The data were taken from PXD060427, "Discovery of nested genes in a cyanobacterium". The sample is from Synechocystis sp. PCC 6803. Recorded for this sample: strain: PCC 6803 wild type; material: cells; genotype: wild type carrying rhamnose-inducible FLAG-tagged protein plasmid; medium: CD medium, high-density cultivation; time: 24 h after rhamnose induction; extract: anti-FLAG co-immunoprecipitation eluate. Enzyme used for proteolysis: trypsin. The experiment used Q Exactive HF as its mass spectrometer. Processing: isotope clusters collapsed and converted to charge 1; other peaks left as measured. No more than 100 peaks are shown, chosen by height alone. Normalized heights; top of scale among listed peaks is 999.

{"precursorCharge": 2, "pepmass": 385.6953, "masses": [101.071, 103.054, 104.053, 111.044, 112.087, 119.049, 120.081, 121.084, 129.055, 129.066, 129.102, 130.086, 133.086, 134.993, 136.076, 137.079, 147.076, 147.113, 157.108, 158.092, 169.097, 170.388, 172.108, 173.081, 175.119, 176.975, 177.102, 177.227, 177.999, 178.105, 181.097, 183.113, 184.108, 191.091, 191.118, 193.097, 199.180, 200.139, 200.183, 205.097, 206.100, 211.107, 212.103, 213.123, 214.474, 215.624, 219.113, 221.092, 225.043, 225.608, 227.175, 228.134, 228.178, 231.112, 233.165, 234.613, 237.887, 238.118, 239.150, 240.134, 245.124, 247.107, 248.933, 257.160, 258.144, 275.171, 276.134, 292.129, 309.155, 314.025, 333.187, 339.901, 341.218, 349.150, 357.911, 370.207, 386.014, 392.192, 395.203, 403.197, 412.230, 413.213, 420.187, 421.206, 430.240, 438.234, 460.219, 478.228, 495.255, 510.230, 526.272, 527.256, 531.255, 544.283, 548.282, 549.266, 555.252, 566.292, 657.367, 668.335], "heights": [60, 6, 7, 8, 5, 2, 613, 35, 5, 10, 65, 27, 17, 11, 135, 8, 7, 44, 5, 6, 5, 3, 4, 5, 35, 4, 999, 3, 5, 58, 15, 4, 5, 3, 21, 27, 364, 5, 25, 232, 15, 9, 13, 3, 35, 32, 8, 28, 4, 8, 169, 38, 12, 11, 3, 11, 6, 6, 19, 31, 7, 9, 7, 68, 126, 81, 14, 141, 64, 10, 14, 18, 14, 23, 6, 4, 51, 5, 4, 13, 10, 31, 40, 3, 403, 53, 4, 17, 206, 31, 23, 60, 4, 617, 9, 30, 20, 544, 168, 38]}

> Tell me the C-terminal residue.
K (lysine).

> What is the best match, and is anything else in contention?
  GFAGYQK, 99%

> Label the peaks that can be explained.
y1 = 147.113, y2 = 275.171, y3 = 438.234, y4 = 495.255, y5 = 566.292, b2 = 205.097, b3 = 276.134, y1-H2O = 129.102, y1-NH3 = 130.086, y2-H2O = 257.160, y2-NH3 = 258.144, y3-NH3 = 421.206, y4-NH3 = 478.228, y5-NH3 = 549.266, a2 = 177.102, internal AG = 129.066, internal FA-CO = 191.118, internal GY-CO = 193.097, internal FA = 219.113, internal GY = 221.092, internal YQ = 292.129, internal GYQ = 349.150, internal AGYQ = 420.187, imm. Q = 101.071, imm. F = 120.081, imm. Y = 136.076, imm. F isotope = 121.084, imm. Y isotope = 137.079, a2 isotope = 178.105, b2 isotope = 206.100

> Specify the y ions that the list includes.
y1, y2, y3, y4 and y5.